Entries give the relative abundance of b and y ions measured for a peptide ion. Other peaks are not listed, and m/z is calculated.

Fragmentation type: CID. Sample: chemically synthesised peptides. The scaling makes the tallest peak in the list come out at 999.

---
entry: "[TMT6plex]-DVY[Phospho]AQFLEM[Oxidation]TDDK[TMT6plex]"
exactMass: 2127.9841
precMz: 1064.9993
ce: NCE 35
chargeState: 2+
x: [345.20, 376.28, 444.27, 491.30, 492.23, 606.33, 622.31, 686.34, 687.30, 707.38, 721.86, 758.33, 843.37, 854.41, 886.39, 892.90, 983.46, 1033.46, 1096.54, 1146.54, 1243.61, 1275.59, 1371.67, 1422.62, 1442.70, 1523.67, 1638.70, 1685.73, 1753.72, 1784.80]
relInt: [40, 300, 20, 80, 20, 30, 20, 30, 370, 40, 20, 200, 220, 50, 70, 60, 110, 999, 30, 50, 40, 90, 20, 20, 20, 20, 50, 20, 80, 10]
assignment: ["b(1)", "y(1)", "b(2)", "y(2)", "y(6)++", "y(3)", "y(8)++", "y(9)++", "b(3)", "y(4)", "y(10)++", "b(4)", "y(11)++", "y(5)", "b(5)", "y(12)++", "y(6)", "b(6)", "y(7)", "b(7)", "y(8)", "b(8)", "y(9)", "b(9)", "y(10)", "b(10)", "b(11)", "y(11)", "b(12)", "y(12)"]

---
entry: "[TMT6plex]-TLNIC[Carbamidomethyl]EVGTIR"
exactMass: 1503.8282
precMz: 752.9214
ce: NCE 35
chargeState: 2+
x: [288.20, 331.22, 337.70, 389.25, 417.71, 444.30, 446.27, 531.27, 545.34, 558.34, 587.82, 671.43, 674.38, 831.46, 834.41, 947.50, 960.50, 1059.57, 1061.54, 1116.59, 1174.62, 1217.64, 1330.72]
relInt: [79, 342, 39, 39, 39, 263, 158, 197, 999, 513, 39, 460, 79, 118, 315, 158, 723, 184, 329, 66, 158, 53, 92]
assignment: ["y(2)", "b(1)", "y(6)++", "y(3)", "y(7)++", "b(2)", "y(4)", "y(9)++", "y(5)", "b(3)", "y(10)++", "b(4)", "y(6)", "b(5)", "y(7)", "y(8)", "b(6)", "b(7)", "y(9)", "b(8)", "y(10)", "b(9)", "b(10)"]

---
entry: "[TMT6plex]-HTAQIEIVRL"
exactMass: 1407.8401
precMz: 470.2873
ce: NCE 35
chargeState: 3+
x: [184.12, 234.64, 270.16, 288.20, 334.19, 367.23, 371.74, 387.27, 390.73, 435.77, 455.25, 500.36, 511.80, 521.82, 539.31, 629.40, 639.38, 667.37, 742.48, 780.46, 870.54]
relInt: [10, 60, 100, 100, 999, 80, 130, 210, 280, 130, 519, 390, 120, 50, 460, 649, 110, 240, 310, 30, 80]
assignment: ["b(1)++", "b(2)++", "b(3)++", "y(2)", "b(4)++", "b(1)", "y(6)++", "y(3)", "b(5)++", "y(7)++", "b(6)++", "y(4)", "b(7)++", "y(9)++", "b(3)", "y(5)", "b(9)++", "b(4)", "y(6)", "b(5)", "y(7)"]

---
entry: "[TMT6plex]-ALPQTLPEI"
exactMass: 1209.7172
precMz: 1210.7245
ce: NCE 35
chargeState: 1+
x: [414.29, 639.40, 740.45, 797.44, 853.53, 910.52, 950.59, 1079.63]
relInt: [190, 120, 390, 160, 999, 40, 20, 150]
assignment: ["b(2)", "b(4)", "b(5)", "y(7)", "b(6)", "y(8)", "b(7)", "b(8)"]

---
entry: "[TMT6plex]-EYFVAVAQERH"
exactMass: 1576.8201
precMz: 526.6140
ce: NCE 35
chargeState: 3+
x: [156.08, 285.14, 312.18, 320.66, 359.21, 370.20, 405.71, 441.22, 455.25, 569.28, 640.32, 669.34, 711.88, 739.38, 768.41, 810.42, 839.45, 938.52, 1009.56]
relInt: [50, 30, 110, 110, 30, 140, 130, 160, 50, 390, 639, 360, 999, 230, 390, 170, 579, 100, 40]
assignment: ["y(1)", "y(4)++", "y(2)", "y(5)++", "b(1)", "y(6)++", "y(7)++", "y(3)", "y(8)++", "y(4)", "y(5)", "b(3)", "b(10)++", "y(6)", "b(4)", "y(7)", "b(5)", "b(6)", "b(7)"]

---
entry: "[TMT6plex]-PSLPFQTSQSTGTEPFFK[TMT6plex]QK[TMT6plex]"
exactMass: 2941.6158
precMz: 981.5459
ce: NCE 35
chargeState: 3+
x: [376.28, 414.26, 431.30, 504.33, 527.34, 578.37, 624.39, 626.89, 691.42, 741.94, 770.45, 771.46, 820.97, 861.59, 864.49, 899.52, 928.52, 972.04, 1000.57, 1008.66, 1022.56, 1086.59, 1087.60, 1155.73, 1160.12, 1208.65, 1215.66, 1220.15, 1252.78, 1265.19, 1284.18, 1302.69, 1308.71, 1381.82, 1403.74, 1460.76, 1482.87, 1539.89, 1561.81, 1640.94, 1690.85, 1727.97, 1943.06]
relInt: [100, 200, 40, 140, 490, 30, 30, 979, 100, 50, 170, 210, 120, 160, 180, 280, 100, 30, 120, 120, 120, 60, 120, 50, 30, 999, 130, 150, 739, 80, 170, 70, 40, 90, 50, 30, 50, 90, 30, 40, 140, 40, 10]
assignment: ["y(1)", "b(2)", "y(3)++", "y(2)", "b(3)", "y(5)++", "b(4)", "y(6)++", "y(7)++", "y(8)++", "y(9)++", "b(5)", "y(10)++", "y(3)", "y(11)++", "b(6)", "y(12)++", "y(13)++", "b(7)", "y(4)", "y(14)++", "y(15)++", "b(8)", "y(5)", "y(16)++", "y(17)++", "b(9)", "b(18)++", "y(6)", "y(18)++", "b(19)++", "b(10)", "y(19)++", "y(7)", "b(11)", "b(12)", "y(8)", "y(9)", "b(13)", "y(10)", "b(14)", "y(11)", "y(13)"]

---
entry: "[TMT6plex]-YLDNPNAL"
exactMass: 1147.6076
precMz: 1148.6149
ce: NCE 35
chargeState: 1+
x: [393.23, 414.23, 506.32, 528.28, 621.34, 735.39, 756.39, 832.44, 946.48, 1017.52]
relInt: [110, 10, 140, 10, 999, 709, 20, 110, 280, 579]
assignment: ["b(1)", "y(4)", "b(2)", "y(5)", "b(3)", "b(4)", "y(7)", "b(5)", "b(6)", "b(7)"]

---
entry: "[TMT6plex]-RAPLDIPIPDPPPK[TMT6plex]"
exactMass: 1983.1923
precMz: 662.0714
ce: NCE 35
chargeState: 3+
x: [237.17, 285.69, 334.22, 334.23, 376.28, 386.27, 391.73, 440.26, 448.28, 457.31, 473.33, 496.81, 545.33, 553.35, 554.36, 570.38, 601.87, 667.43, 707.92, 756.44, 764.45, 782.46, 879.51, 895.56, 1089.65, 1105.69, 1202.75, 1317.77]
relInt: [20, 100, 30, 539, 80, 10, 709, 120, 160, 10, 300, 210, 30, 559, 450, 160, 50, 999, 50, 20, 10, 260, 110, 190, 20, 280, 40, 30]
assignment: ["y(2)++", "y(3)++", "y(4)++", "b(4)++", "y(1)", "b(1)", "y(5)++", "y(6)++", "b(6)++", "b(2)", "y(2)", "b(7)++", "y(8)++", "b(8)++", "b(3)", "y(3)", "y(9)++", "y(4)", "b(11)++", "b(12)++", "y(12)++", "y(5)", "y(6)", "b(6)", "y(8)", "b(8)", "b(9)", "b(10)"]

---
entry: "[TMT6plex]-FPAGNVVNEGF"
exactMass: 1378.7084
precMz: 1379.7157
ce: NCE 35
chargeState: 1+
x: [474.29, 545.33, 602.35, 716.39, 815.46, 835.39, 914.53, 1003.48, 1028.57, 1157.62, 1214.64]
relInt: [20, 100, 50, 410, 549, 10, 609, 829, 430, 999, 340]
assignment: ["b(2)", "b(3)", "b(4)", "b(5)", "b(6)", "y(8)", "b(7)", "y(10)", "b(8)", "b(9)", "b(10)"]